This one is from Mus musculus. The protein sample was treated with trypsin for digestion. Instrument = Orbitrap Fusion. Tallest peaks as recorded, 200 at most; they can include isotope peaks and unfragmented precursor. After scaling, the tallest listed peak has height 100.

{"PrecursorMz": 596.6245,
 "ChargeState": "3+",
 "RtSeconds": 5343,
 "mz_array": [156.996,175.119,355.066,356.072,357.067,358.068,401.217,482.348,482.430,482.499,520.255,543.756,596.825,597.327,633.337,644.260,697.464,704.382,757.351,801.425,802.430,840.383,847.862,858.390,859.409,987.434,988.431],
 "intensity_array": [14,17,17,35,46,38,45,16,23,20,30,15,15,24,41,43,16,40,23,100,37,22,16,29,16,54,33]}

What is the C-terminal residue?
Arginine (R).

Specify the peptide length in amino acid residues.
Peptide length = 16 residues.

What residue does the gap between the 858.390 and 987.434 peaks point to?
Between the peaks lies a gap of 129.044, matching glutamate (E), for which the residue mass is 129.043.

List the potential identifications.
AGDREDITEPAIC(+58.01)ALR
Match probability: 99%

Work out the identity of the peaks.
y1 175.12, y7²⁺ 401.22, y4 520.26, y5 633.34, b6 644.26, y6 704.38, b7 757.35, y7 801.43, y7+i 802.43, b8-H2O 840.38, b8 858.39, b9 987.43, b9+i 988.43

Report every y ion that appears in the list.
y1, y4, y5, y6 and y7.

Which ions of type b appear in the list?
b6, b7, b8 and b9.